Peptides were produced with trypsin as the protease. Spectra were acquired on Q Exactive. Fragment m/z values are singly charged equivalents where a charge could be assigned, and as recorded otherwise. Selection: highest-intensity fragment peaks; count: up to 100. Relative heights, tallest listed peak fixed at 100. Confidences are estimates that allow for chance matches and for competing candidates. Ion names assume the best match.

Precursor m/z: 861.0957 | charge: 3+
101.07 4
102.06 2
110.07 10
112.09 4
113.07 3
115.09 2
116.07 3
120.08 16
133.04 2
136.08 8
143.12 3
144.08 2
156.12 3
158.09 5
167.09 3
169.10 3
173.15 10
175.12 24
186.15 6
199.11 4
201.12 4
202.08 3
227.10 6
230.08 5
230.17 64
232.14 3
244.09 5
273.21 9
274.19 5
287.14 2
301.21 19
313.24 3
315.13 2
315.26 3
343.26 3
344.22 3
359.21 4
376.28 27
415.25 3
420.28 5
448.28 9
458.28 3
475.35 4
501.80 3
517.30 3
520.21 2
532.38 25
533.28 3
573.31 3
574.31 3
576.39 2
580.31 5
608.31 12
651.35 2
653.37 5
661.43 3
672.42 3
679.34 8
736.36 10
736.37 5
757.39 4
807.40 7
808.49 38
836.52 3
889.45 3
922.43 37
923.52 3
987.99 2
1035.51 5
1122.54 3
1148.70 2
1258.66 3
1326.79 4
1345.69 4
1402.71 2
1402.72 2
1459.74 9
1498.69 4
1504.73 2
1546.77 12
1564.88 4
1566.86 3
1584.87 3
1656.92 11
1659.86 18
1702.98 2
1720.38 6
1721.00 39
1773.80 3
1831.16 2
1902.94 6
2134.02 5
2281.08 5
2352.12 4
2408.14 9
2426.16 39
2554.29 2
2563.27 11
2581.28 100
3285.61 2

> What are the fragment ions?
  175.12 y1
  532.38 y2
  808.49 y4
  923.52 y5
  1258.66 y8
  1345.69 y9
  1402.71 y10
  1459.74 y11
  1546.77 y12
  1659.86 y13
  1902.94 y16
  2134.02 y18
  2281.08 y19
  301.21 b1
  448.28 b2
  608.31 b3
  679.34 b4
  736.36 b5
  807.40 b6
  922.43 b7
  1035.51 b8
  1122.54 b9
  1773.80 b16
  158.09 y1-NH3
  273.21 a1
  420.28 a2
  580.31 a3
  651.35 a4
  2581.28 p
  202.08 int SGG
  244.09 int GAD
  315.13 int AGAD
  102.06 imm E
  112.09 imm R-NH3
  120.08 imm F
  133.04 imm C(cam)
  230.17 tag ion

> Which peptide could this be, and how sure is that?
(+229.16)-AFC(+57.02)AGADLSGGSSTFDFEK(+229.16)R
Reliability: confident, 99%

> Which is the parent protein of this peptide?
Enoyl-CoA hydratase (H16_B0756, Q0K371), residues 65 to 84.

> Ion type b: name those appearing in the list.
b1, b2, b3, b4, b5, b6, b7, b8, b9 and b16.

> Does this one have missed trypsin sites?
After K19; 1 in total.